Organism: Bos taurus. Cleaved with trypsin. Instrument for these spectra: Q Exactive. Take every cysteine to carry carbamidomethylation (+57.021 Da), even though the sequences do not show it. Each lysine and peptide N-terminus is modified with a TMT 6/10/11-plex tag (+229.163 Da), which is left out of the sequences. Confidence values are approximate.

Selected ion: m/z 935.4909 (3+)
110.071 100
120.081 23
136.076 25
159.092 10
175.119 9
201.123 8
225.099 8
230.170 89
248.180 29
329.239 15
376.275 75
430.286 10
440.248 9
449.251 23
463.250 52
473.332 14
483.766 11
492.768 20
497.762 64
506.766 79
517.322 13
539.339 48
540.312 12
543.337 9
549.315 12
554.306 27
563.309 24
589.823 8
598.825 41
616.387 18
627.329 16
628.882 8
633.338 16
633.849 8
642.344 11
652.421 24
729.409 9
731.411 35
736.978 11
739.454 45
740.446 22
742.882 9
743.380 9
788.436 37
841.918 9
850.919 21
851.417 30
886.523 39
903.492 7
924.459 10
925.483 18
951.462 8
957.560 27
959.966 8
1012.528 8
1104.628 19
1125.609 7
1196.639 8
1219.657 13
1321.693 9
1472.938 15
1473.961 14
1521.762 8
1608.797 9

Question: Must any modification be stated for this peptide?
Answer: No, none.

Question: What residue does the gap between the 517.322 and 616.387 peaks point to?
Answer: The gap equals 99.065 and corresponds to valine (V), which has a residue mass of 99.068.

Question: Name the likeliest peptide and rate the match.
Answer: {"VTSVDGHSLASSNTDFAFSLYK": 0.99}

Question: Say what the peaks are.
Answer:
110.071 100 immonium H
120.081 23 immonium F
136.076 25 immonium Y
159.092 10 ?
175.119 9 ?
201.123 8 SL internal
225.099 8 HS internal
230.170 89 tag ion
248.180 29 ?
329.239 15 b1
376.275 75 y1
430.286 10 b2
440.248 9 ?
449.251 23 ?
463.250 52 b7^2+
473.332 14 ?
483.766 11 ?
492.768 20 ?
497.762 64 b8-H2O^2+
506.766 79 b8^2+
517.322 13 b3
539.339 48 y2
540.312 12 ?
543.337 9 ?
549.315 12 ?
554.306 27 b9-H2O^2+
563.309 24 b9^2+
589.823 8 b10-H2O^2+
598.825 41 b10^2+
616.387 18 b4
627.329 16 ?
628.882 8 ?
633.338 16 b11-H2O^2+
633.849 8 ?
642.344 11 b11^2+
652.421 24 y3
729.409 9 ?
731.411 35 b5
736.978 11 ?
739.454 45 y4
740.446 22 ?
742.882 9 b13^2+
743.380 9 b13^2+ M+1
788.436 37 b6
841.918 9 b15-H2O^2+
850.919 21 b15^2+
851.417 30 b15^2+ M+1
886.523 39 y5
903.492 7 ?
924.459 10 b16^2+
925.483 18 b7
951.462 8 b17-NH3^2+
957.560 27 y6
959.966 8 b17^2+
1012.528 8 b8
1104.628 19 y7
1125.609 7 b9
1196.639 8 b10
1219.657 13 y8
1321.693 9 ?
1472.938 15 ?
1473.961 14 ?
1521.762 8 y11
1608.797 9 y12